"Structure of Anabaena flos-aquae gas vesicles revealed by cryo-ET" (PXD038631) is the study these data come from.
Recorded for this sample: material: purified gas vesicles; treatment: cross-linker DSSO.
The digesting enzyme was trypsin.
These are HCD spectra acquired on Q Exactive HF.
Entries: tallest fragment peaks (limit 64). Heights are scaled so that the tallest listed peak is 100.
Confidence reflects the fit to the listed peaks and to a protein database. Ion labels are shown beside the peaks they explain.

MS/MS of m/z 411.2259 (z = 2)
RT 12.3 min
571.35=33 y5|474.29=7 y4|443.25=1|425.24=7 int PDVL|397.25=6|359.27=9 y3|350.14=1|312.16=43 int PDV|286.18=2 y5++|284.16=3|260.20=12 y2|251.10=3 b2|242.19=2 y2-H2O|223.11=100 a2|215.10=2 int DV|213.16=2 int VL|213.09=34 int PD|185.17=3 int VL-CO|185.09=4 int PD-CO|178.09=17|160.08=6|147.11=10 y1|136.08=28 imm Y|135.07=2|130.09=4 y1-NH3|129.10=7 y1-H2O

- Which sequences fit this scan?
  * SYPDVLK - 0.99

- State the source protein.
  Serine protease 1 (PRSS1, P00760, Bos taurus), residues 153 to 159.

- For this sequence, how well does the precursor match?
  Theory gives m/z 411.2238; the error is then +5.1 ppm.

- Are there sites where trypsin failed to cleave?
  Zero missed sites.

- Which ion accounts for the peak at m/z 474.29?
  The peak at m/z 474.29 is y4: the last 4 residues (DVLK), charge 1+.